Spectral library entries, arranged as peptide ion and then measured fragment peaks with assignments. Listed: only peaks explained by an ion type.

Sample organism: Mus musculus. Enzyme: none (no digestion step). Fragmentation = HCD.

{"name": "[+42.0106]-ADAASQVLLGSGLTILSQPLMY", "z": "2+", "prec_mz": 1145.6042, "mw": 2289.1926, "msms": [[104.053, 7, "imm(M)"], [182.082, 4, "y1"], [183.150, 23, "internal PL-CO"], [211.144, 47, "internal PL"], [216.098, 6, "internal SQ"], [229.082, 5, "b2"], [245.132, 4, "internal LM"], [272.124, 6, "a3"], [300.119, 42, "b3"], [313.122, 31, "y2"], [315.167, 4, "internal SQV"], [342.185, 20, "internal PLM"], [371.157, 68, "b4"], [426.235, 4, "internal LSQP"], [428.251, 5, "internal SQVL"], [440.178, 12, "b5-H2O"], [458.189, 24, "b5"], [523.259, 50, "y4"], [568.237, 13, "b6-H2O"], [586.247, 26, "b6"], [651.318, 4, "y5"], [667.305, 5, "b7-H2O"], [685.316, 100, "b7"], [798.400, 40, "b8"], [911.484, 16, "b9"], [968.506, 9, "b10"]]}
Estimated confidence: firm

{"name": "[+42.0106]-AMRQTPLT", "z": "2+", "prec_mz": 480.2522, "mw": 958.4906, "msms": [[102.056, 13, "y1-H2O"], [114.056, 14, "b1"], [120.066, 70, "y1"], [215.139, 17, "y2-H2O"], [306.650, 46, "b5-H2O++"], [312.192, 28, "y3-H2O"], [315.656, 30, "b5++"], [330.203, 16, "y3"], [401.197, 13, "b3"], [471.248, 12, "precursor-H2O++"], [529.256, 19, "b4"], [602.309, 24, "a5"], [612.293, 36, "b5-H2O"], [630.304, 100, "b5"], [812.446, 36, "a7"], [840.441, 30, "b7"]]}
Estimated confidence: firm

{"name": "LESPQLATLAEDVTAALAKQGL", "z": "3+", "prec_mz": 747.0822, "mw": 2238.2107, "msms": [[101.072, 31, "imm(Q)"], [102.056, 35, "imm(E)"], [132.102, 35, "y1"], [145.097, 21, "internal AT-CO"], [173.092, 34, "internal AT"], [185.129, 19, "internal LA"], [189.124, 33, "y2"], [200.140, 47, "internal AK"], [201.124, 21, "internal VT"], [215.139, 51, "a2"], [226.119, 43, "internal PQ"], [243.134, 62, "b2"], [244.130, 28, "internal TAA"], [299.172, 34, "y3-H2O"], [316.114, 25, "internal AED"], [317.182, 31, "y3"], [330.166, 23, "b3"], [339.203, 25, "internal PQL"], [410.240, 22, "internal PQLA"], [445.278, 87, "y4"], [516.315, 100, "y5"], [629.399, 66, "y6"], [668.362, 38, "b6"], [700.436, 85, "y7"], [739.399, 50, "b7"], [771.473, 49, "y8"], [822.437, 21, "b8-H2O"], [840.447, 21, "b8"], [872.521, 53, "y9"], [953.531, 21, "b9"], [1268.638, 31, "b12"]]}
Estimated confidence: firm